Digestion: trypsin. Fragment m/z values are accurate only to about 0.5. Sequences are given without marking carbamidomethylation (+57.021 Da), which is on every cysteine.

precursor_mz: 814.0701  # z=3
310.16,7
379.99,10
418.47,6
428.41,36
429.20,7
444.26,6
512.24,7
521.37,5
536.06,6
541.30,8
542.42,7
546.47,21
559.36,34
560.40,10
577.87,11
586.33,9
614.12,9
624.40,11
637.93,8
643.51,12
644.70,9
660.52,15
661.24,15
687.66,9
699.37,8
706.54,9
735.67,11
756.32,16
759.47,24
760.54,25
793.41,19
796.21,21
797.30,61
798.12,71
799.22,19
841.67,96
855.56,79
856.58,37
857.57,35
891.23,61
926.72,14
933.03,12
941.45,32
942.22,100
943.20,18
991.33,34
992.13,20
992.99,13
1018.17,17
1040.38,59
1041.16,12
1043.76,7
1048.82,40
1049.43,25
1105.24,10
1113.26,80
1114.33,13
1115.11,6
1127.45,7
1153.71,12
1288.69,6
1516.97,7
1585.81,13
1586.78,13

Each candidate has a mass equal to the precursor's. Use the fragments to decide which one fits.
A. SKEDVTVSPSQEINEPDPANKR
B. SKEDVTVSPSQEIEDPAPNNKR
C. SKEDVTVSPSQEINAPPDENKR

(C)

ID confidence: 0.99
Labelled peaks:
379.99,y6^2
428.41,y11^3 or y7^2
541.30,b5-H2O
546.47,y4
559.36,b5
560.40,b5 13C
643.51,b6-NH3 or y5-H2O
660.52,b6
661.24,y5 or y18^3
756.32,b21^3
759.47,b7
793.41,b15^2
798.12,y14^2
841.67,y15^2
855.56,y7
856.58,y7 13C
891.23,y16^2
926.72,y8
941.45,y17^2
991.33,y18^2
1040.38,y9
1048.82,y19^2
1113.26,y20^2
1153.71,y10
1585.81,b15
1586.78,b15 13C